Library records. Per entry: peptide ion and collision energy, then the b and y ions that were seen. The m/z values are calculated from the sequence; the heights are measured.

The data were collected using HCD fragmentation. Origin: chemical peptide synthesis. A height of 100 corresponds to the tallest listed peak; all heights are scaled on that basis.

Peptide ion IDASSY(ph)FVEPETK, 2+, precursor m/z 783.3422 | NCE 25
147.113	6	y1
229.118	42	b2
248.160	10	y2
300.155	25	b3
387.187	9	b4
474.256	100	y4
590.252	12	y9²⁺
603.298	35	y5
633.768	15	y10²⁺
669.287	26	y11²⁺
702.367	12	y6
717.249	7	b6
726.800	3	y12²⁺
849.435	25	y7
864.318	10	b7
963.386	9	b8
1092.465	41	y8
1179.497	51	y9
1266.529	40	y10
1337.566	15	y11
1452.593	11	y12

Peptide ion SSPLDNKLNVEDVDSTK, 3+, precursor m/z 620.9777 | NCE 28
147.113	8	y1
175.071	25	b2
248.160	4	y2
335.193	17	y3
450.219	8	y4
549.288	12	y5
624.328	8	y11²⁺
664.315	25	y6
681.349	25	y12²⁺
738.862	71	y13²⁺
793.357	42	y7
795.404	63	y14²⁺
843.931	100	y15²⁺
892.426	21	y8
1006.469	21	y9
1119.553	12	y10

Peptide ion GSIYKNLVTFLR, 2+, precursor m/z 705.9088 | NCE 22
175.119	14	y1
258.145	15	b3
288.203	9	y2
421.208	22	b4
435.271	10	y3
495.808	16	y8²⁺
536.319	24	y4
549.303	15	b5
577.340	38	y9²⁺
633.882	26	y10²⁺
635.388	25	y5
663.346	11	b6
677.398	12	y11²⁺
748.472	25	y6
776.430	17	b7
862.515	100	y7
875.499	21	b8
990.609	43	y8
1123.615	4	b10
1153.673	15	y9
1236.699	10	b11

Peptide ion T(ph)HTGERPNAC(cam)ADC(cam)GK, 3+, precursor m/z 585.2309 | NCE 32
147.113	9	y1
204.134	12	y2
319.080	3	b2
364.165	49	y3
479.192	4	y4
496.700	5	y9²⁺
550.229	5	y5
574.750	6	y10²⁺
639.272	4	y11²⁺
667.782	39	y12²⁺
718.306	100	y13²⁺
786.836	4	y14²⁺
992.392	5	y9

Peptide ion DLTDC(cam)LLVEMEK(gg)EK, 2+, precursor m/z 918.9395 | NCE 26
147.113	10	y1
229.118	11	b2
276.155	7	y2
330.166	11	b3
445.193	7	b4
518.293	16	y3
605.224	19	b5
647.336	20	y4
696.847	6	y10²⁺
718.308	30	b6
754.360	13	y11²⁺
778.376	33	y5
804.884	25	y12²⁺
831.392	33	b7
861.426	10	y13²⁺
907.419	100	y6
930.460	24	b8
1006.487	93	y7
1059.503	10	b9
1119.571	80	y8
1232.656	22	y9
1392.686	14	y10
1507.713	17	y11

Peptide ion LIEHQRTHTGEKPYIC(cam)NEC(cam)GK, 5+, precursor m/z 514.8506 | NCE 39
147.113	32	y1
204.134	63	y2
227.175	22	b2
247.142	8	b4²⁺
364.165	100	y3
389.222	4	b6²⁺
493.208	33	y4
508.275	8	b8²⁺
564.294	7	b14³⁺
570.744	12	y9²⁺
587.310	5	b10²⁺
607.250	41	y5
651.831	30	b11²⁺
655.332	5	b16³⁺
693.346	8	b17³⁺
715.879	16	b12²⁺
767.281	68	y6
880.365	24	y7
1015.543	4	b8
1043.428	9	y8
1140.481	20	y9
1302.655	4	b11

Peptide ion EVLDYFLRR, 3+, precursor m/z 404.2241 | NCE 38
175.119	55	y1
222.656	4	y3²⁺
229.118	11	b2
296.190	16	y4²⁺
331.220	3	y2
377.722	100	y5²⁺
435.235	36	y6²⁺
444.304	5	y3
491.777	21	y7²⁺
591.373	4	y4
754.436	1	y5
869.463	1	y6

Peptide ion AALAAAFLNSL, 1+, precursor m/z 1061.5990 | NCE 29
256.166	16	b3
327.203	35	b4
333.177	14	y3
398.240	59	b5
469.277	83	b6
593.329	13	y5
616.345	100	b7
664.366	7	y6
729.429	34	b8
843.472	9	b9
930.504	12	b10

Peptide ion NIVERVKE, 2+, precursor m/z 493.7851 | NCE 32
148.060	4	y1
228.134	17	b2
276.155	4	y2
327.203	3	b3
380.222	5	y6²⁺
436.764	5	y7²⁺
531.325	6	y4
660.367	25	y5
711.415	2	b6
759.436	100	y6
839.510	2	b7
872.520	3	y7

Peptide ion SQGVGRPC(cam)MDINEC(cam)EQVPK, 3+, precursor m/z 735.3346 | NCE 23
216.098	34	b2
244.166	25	y2
273.119	6	b3
343.234	2	y3
372.188	6	b4
502.229	4	y8²⁺
544.734	9	b10²⁺
558.771	3	y9²⁺
585.310	4	b6
600.335	2	y5
601.276	8	b11²⁺
658.298	3	b12²⁺
722.819	6	b13²⁺
760.366	10	y6
810.347	4	y13²⁺
889.408	8	y7
916.908	28	y15²⁺
931.385	6	b16²⁺
966.442	8	y16²⁺
980.919	14	b17²⁺
994.953	100	y17²⁺
1003.451	14	y8
1088.461	4	b10
1116.535	1	y9
1201.545	2	b11
1231.562	1	y10

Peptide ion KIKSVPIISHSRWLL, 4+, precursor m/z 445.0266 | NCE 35
132.102	50	y1
229.160	3	b4²⁺
242.186	37	b2
245.186	12	y2
278.694	15	b5²⁺
300.168	4	y7³⁺
327.221	15	b6²⁺
370.281	16	b3
383.763	3	b7²⁺
406.232	53	y6²⁺
407.908	100	y10³⁺
449.614	3	b12³⁺
449.748	60	y7²⁺
457.313	13	b4
506.290	78	y8²⁺
556.382	19	b5
562.832	47	y9²⁺
587.366	13	y4
611.359	90	y10²⁺
674.398	75	y5
766.519	3	b7
811.457	40	y6
898.489	96	y7
1011.573	65	y8
1124.657	10	y9

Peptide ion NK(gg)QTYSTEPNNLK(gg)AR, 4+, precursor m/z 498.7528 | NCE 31
175.119	8	y1
244.651	1	y3²⁺
246.156	20	y2
293.651	3	b4²⁺
301.193	2	y4²⁺
357.188	11	b2
375.182	2	b5²⁺
415.236	2	y6²⁺
418.698	1	b6²⁺
463.762	100	y7²⁺
485.247	9	b3
488.294	49	y3
528.283	4	y8²⁺
578.807	3	y9²⁺
586.294	15	b4
601.378	13	y4
622.323	8	y10²⁺
703.855	2	y11²⁺
715.421	13	y5
749.358	6	b5
829.464	8	y6
836.390	1	b6
926.517	35	y7
1055.559	3	y8
1066.480	1	b8

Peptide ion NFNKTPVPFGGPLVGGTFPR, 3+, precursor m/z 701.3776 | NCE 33
175.119	5	y1
262.119	13	b2
272.172	8	y2
351.682	3	b6²⁺
376.162	4	b3
419.240	4	y3
449.743	3	b8²⁺
472.272	11	y9²⁺
504.257	7	b4
520.288	1	y4
577.309	15	y5
580.298	3	b11²⁺
605.304	17	b5
634.331	100	y6
651.354	15	y13²⁺
702.357	5	b6
733.399	45	y7
801.425	21	b7
846.483	12	y8
898.478	4	b8
943.536	23	y9
1000.557	10	y10
1045.547	1	b9
1057.579	36	y11
1159.589	10	b11
1204.647	13	y12
1301.700	13	y13
1497.821	1	y15